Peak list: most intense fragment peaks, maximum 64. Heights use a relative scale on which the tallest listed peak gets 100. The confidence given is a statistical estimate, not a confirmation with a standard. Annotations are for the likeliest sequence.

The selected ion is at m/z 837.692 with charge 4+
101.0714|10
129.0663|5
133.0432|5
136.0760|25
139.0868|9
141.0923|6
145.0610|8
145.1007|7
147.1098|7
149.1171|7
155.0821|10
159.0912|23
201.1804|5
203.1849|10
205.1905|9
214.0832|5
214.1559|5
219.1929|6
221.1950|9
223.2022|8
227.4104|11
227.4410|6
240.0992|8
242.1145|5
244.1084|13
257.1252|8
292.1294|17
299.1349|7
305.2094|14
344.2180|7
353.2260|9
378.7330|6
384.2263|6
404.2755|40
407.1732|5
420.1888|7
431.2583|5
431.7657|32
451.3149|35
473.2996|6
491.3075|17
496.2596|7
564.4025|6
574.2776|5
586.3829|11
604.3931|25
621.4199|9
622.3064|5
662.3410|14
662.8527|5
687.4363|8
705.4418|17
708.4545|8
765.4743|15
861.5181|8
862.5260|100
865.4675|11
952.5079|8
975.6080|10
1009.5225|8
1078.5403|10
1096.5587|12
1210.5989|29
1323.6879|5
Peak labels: 451.3149 y1; 564.4025 y2; 621.4199 y3; 708.4545 y4; 765.4743 y5; 862.5260 y6; 431.7657 y6^2+; 975.6080 y7; 404.2755 b1; 491.3075 b2; 604.3931 b3; 705.4418 b4; 865.4675 b5; 952.5079 b6; 1009.5225 b7; 1096.5587 b8; 1210.5989 b9; 1323.6879 b10; 473.2996 b2-H2O; 586.3829 b3-H2O; 687.4363 b4-H2O; 1078.5403 b8-H2O; 145.0610 int SG; 155.0821 int PG; 242.1145 int PGS; 244.1084 int GW; 257.1252 int QQ; 292.1294 int YQ; 299.1349 int PGSG; 420.1888 int YQQ; 101.0714 imm Q; 133.0432 imm C(cam); 136.0760 imm Y; 159.0912 imm W; 305.2094 whole tag
Sequence: [iTRAQ8plex]-VSITC[Carbamidomethyl]SGSNIGSSGVGWYQQLPGSGLK[iTRAQ8plex] (high, 99%)
PTMs: an iTRAQ 8-plex tag on the N-terminus, carbamidomethylation on C5 and an iTRAQ 8-plex tag on K27 | Chemical formula: C132[13C]14H235N39[15N]2O46S | Cleavages seen: 17 of 26 | From protein: Ig-like domain-containing protein (A0A452E9L8) | Protein positions: 36-62 | Species: Capra hircus

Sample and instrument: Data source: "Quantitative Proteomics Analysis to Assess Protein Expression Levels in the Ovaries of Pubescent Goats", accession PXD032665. The sample comes from Capra hircus. Conditions of this sample: strain: Anhui white goat; material: ovary; itraq mix: prepubertal and pubertal ovaries. The protease used was trypsin. The instrument was Q Exactive HF.